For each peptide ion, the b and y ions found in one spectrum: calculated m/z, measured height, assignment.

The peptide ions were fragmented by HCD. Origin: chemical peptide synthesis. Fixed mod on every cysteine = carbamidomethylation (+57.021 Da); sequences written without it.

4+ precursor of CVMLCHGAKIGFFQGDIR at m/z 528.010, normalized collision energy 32
```
(175.119 m/z, 20) [y1]
(260.106 m/z, 18) [b2]
(288.203 m/z, 100) [y2]
(368.193 m/z, 2) [y6^2]
(391.147 m/z, 7) [b3]
(394.221 m/z, 2) [y10^3]
(460.251 m/z, 30) [y4]
(482.593 m/z, 2) [y13^3]
(535.937 m/z, 7) [y14^3]
(573.631 m/z, 3) [y15^3]
(588.310 m/z, 30) [y5]
(617.312 m/z, 18) [y16^3]
(650.334 m/z, 7) [y17^3]
(654.857 m/z, 11) [y12^2]
(723.386 m/z, 14) [y13^2]
(735.378 m/z, 19) [y6]
(803.401 m/z, 8) [y14^2]
(939.468 m/z, 16) [y8]
(1052.552 m/z, 3) [y9]
```

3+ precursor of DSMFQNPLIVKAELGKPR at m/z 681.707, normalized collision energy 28
```
(175.119 m/z, 6) [y1]
(203.066 m/z, 12) [b2]
(272.172 m/z, 3) [y2]
(334.107 m/z, 17) [b3]
(400.267 m/z, 2) [y3]
(449.777 m/z, 5) [y8^2]
(457.288 m/z, 7) [y4]
(481.175 m/z, 6) [b4]
(499.311 m/z, 8) [y9^2]
(555.853 m/z, 5) [y10^2]
(570.372 m/z, 6) [y5]
(609.234 m/z, 3) [b5]
(660.922 m/z, 58) [y12^2]
(672.853 m/z, 12) [b12^2]
(717.943 m/z, 60) [y13^2]
(723.277 m/z, 3) [b6]
(770.452 m/z, 11) [y7]
(781.972 m/z, 78) [y14^2]
(855.507 m/z, 100) [y15^2]
(898.547 m/z, 10) [y8]
(921.027 m/z, 23) [y16^2]
(997.615 m/z, 9) [y9]
(1110.699 m/z, 3) [y10]
(1320.836 m/z, 4) [y12]
```

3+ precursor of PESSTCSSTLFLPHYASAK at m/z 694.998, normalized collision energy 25
```
(147.113 m/z, 10) [y1]
(227.103 m/z, 29) [b2]
(305.182 m/z, 5) [y3]
(314.135 m/z, 7) [b3]
(376.219 m/z, 7) [y4]
(387.201 m/z, 27) [y7^2]
(401.167 m/z, 5) [b4]
(443.743 m/z, 13) [y8^2]
(517.277 m/z, 6) [y9^2]
(539.282 m/z, 10) [y5]
(573.819 m/z, 4) [y10^2]
(624.343 m/z, 5) [y11^2]
(667.859 m/z, 7) [y12^2]
(711.375 m/z, 8) [y13^2]
(773.394 m/z, 100) [y7]
(791.390 m/z, 13) [y14^2]
(841.914 m/z, 10) [y15^2]
(885.430 m/z, 11) [y16^2]
(886.478 m/z, 25) [y8]
(928.946 m/z, 35) [y17^2]
(937.357 m/z, 10) [b9]
(993.467 m/z, 10) [y18^2]
(1033.547 m/z, 22) [y9]
(1050.441 m/z, 17) [b10]
(1197.509 m/z, 8) [b11]
```

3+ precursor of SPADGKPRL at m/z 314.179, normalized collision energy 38
```
(185.092 m/z, 4) [b2]
(193.132 m/z, 5) [y3^2]
(256.129 m/z, 2) [b3]
(285.690 m/z, 3) [y5^2]
(288.203 m/z, 10) [y2]
(343.203 m/z, 3) [y6^2]
(385.256 m/z, 100) [y3]
(513.351 m/z, 5) [y4]
(570.372 m/z, 43) [y5]
(685.399 m/z, 15) [y6]
(756.436 m/z, 12) [y7]
```

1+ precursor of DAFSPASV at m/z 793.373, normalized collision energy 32
```
(118.086 m/z, 1) [y1]
(187.071 m/z, 11) [b2]
(205.118 m/z, 19) [y2]
(276.155 m/z, 9) [y3]
(334.140 m/z, 26) [b3]
(373.208 m/z, 100) [y4]
(421.172 m/z, 14) [b4]
(460.240 m/z, 19) [y5]
(518.225 m/z, 4) [b5]
(589.262 m/z, 4) [b6]
(607.309 m/z, 1) [y6]
(676.294 m/z, 2) [b7]
```

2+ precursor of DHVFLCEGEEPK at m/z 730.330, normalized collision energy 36
```
(147.113 m/z, 5) [y1]
(244.166 m/z, 28) [y2]
(253.093 m/z, 100) [b2]
(352.162 m/z, 36) [b3]
(373.208 m/z, 2) [y3]
(386.676 m/z, 1) [b6^2]
(481.218 m/z, 2) [y8^2]
(499.230 m/z, 8) [b4]
(502.251 m/z, 1) [y4]
(559.272 m/z, 7) [y5]
(612.314 m/z, 4) [b5]
(672.816 m/z, 1) [y11^2]
(688.315 m/z, 3) [y6]
(772.345 m/z, 2) [b6]
(848.345 m/z, 7) [y7]
(901.387 m/z, 1) [b7]
(958.409 m/z, 1) [b8]
(961.430 m/z, 5) [y8]
(1087.451 m/z, 1) [b9]
(1108.498 m/z, 12) [y9]
(1207.566 m/z, 5) [y10]
(1216.494 m/z, 1) [b10]
```